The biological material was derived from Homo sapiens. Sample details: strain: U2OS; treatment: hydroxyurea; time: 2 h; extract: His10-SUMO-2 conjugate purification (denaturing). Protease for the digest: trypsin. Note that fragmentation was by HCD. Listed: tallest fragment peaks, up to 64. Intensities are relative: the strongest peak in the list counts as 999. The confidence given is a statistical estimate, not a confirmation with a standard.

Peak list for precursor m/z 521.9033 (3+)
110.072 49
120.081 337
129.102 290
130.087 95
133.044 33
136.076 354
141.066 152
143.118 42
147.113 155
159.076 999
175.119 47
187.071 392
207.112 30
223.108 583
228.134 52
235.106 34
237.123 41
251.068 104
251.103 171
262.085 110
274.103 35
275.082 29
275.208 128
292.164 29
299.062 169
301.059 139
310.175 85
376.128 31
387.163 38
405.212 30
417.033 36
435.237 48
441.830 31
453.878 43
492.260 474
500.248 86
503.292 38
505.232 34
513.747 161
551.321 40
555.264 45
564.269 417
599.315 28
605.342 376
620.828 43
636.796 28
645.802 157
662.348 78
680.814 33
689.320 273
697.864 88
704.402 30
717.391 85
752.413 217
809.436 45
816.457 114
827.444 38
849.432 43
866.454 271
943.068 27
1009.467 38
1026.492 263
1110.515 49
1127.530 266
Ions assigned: a2 159.076, internal SY-CO 223.108, y4 492.260, y9++ 564.269, b2 187.071, y5 605.342, imm. Y 136.076, imm. F 120.081, y1-H2O 129.102, y11++ 689.320, y7 866.454, y9 1127.530, y8 1026.492, y6 752.413, internal SY 251.103, y8++ 513.747, y10++ 645.802, y1 147.113, y2 275.208, internal TC[Carbamidomethyl] 262.085, y1-NH3 130.087, y9-NH3 1110.515, y3 435.237, y9-H2O++ 555.264, y7-NH3 849.432, y8-NH3 1009.467, b3 274.103, y8-NH3++ 505.232, imm. C(cam) 133.044, internal TC[Carbamidomethyl]N 376.128, internal C[Carbamidomethyl]N 275.082, y10-H2O++ 636.796
Candidates, best first:
* DASYTC[Carbamidomethyl]NFLGC[Carbamidomethyl]KK (99%)
Formula: C66H102N18O22S2
Theoretical neutral mass: 1562.6857 Da
Precursor mass error: +1.5 ppm
Cleavages seen: 11 of 12